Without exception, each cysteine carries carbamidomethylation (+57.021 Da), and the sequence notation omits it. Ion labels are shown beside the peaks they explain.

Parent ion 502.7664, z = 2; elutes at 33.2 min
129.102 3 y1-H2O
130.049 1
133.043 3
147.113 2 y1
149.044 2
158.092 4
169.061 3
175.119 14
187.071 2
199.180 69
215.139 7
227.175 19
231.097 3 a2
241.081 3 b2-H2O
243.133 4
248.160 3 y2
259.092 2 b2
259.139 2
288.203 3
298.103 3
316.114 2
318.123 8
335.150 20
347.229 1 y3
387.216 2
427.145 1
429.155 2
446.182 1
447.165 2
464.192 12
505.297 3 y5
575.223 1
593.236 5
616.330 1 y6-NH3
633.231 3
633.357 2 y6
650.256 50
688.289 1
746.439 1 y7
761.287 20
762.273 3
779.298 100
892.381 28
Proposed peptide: EEIQSAVTK
ID confidence: very likely
Also possible: none found
Mods: none | Precursor error: -0.3 ppm | Backbone bonds with an ion: 6 of 8
Further peaks fit a co-eluting peptide: LLEGEECR (2+), giving y1 175.12, b2 227.18, y2 335.15, y3 464.19, y4 593.24, y5 650.26, y6 779.30, y7 892.38

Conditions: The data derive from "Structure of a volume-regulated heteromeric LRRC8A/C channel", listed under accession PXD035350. The study covers Homo sapiens and Mus musculus. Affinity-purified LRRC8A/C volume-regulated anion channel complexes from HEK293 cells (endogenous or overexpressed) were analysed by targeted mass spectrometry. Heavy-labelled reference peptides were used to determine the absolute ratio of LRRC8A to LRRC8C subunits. The protease here was trypsin. Data acquired on Orbitrap Exploris 480.